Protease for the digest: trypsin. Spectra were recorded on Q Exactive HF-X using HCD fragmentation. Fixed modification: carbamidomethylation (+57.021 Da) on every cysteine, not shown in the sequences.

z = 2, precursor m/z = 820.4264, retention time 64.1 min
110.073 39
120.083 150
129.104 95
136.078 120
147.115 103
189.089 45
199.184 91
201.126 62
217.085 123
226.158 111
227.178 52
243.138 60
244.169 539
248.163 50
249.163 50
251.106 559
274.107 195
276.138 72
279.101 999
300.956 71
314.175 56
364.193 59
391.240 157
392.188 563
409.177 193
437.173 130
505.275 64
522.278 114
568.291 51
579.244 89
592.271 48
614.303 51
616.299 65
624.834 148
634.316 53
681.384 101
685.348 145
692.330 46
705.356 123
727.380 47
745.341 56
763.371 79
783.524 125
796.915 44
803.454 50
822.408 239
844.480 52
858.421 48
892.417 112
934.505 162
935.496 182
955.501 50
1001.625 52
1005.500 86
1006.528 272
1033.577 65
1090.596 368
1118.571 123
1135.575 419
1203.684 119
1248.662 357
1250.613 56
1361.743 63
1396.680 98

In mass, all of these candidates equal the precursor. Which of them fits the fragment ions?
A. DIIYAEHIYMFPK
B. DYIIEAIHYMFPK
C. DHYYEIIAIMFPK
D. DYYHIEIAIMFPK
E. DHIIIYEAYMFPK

It's B: DYIIEAIHYMFPK. Match counts for b and y ions: 13 for A, 21 for B, 6 for C, 8 for D and 8 for E.

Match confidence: 99%
Interpreted peaks: y1 = 147.12 | y2 = 244.17 | y3 = 391.24 | y4 = 522.28 | y5 = 685.35 | y6 = 822.41 | y7 = 935.50 | y8 = 1006.53 | y9 = 1135.58 | y9++ = 568.29 | y10 = 1248.66 | y10++ = 624.83 | y11 = 1361.74 | y11++ = 681.38 | b2 = 279.10 | b3 = 392.19 | b4 = 505.28 | b5 = 634.32 | b6 = 705.36 | b8 = 955.50 | b9 = 1118.57 | b11 = 1396.68 | y1-H2O = 129.10 | y2-H2O = 226.16 | a2 = 251.11 | a3 = 364.19 | II-CO internal = 199.18 | II internal = 227.18 | IE internal = 243.14 | IEA internal = 314.18 | HYMF internal = 579.24 | imm(H) = 110.07 | imm(F) = 120.08 | imm(Y) = 136.08